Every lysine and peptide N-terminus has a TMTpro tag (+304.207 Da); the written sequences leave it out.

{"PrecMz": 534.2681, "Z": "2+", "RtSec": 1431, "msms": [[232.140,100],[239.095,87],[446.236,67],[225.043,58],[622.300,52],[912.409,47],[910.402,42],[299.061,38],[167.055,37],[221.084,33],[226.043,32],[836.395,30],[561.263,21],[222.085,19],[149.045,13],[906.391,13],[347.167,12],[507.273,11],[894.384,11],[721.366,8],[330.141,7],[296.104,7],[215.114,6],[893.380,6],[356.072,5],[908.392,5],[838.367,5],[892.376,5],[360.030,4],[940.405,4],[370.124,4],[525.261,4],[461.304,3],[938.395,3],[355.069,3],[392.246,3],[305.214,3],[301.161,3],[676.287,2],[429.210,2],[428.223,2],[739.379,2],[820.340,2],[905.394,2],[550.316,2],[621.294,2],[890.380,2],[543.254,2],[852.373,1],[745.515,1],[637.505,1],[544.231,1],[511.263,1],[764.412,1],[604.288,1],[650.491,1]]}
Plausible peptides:
1. SDDVN[Deamidated]GR | confident
Mods: deamidation on N5
Elemental formula: C36[13C]7H71N11[15N]2O18
Theoretical neutral mass: 1066.5216 Da
Error: +0.1 ppm
Backbone bonds with an ion: 5 of 6
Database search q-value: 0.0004
Observed mass: 1066.522 Da
Order not shown by the fragments: G6-R7
Assignments:
232.140 y2
347.167 y3
446.236 y4
561.263 y5
676.287 y6
392.246 b1
507.273 b2
622.300 b3
721.366 b4
836.395 b5
215.114 y2-NH3
330.141 y3-NH3
428.223 y4-H2O
429.210 y4-NH3
543.254 y5-H2O
544.231 y5-NH3
604.288 b3-H2O
525.261 precursor-H2O^2
305.214 cleaved tag

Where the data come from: Digestion of the proteins employed trypsin. The instrument was Orbitrap Fusion Lumos.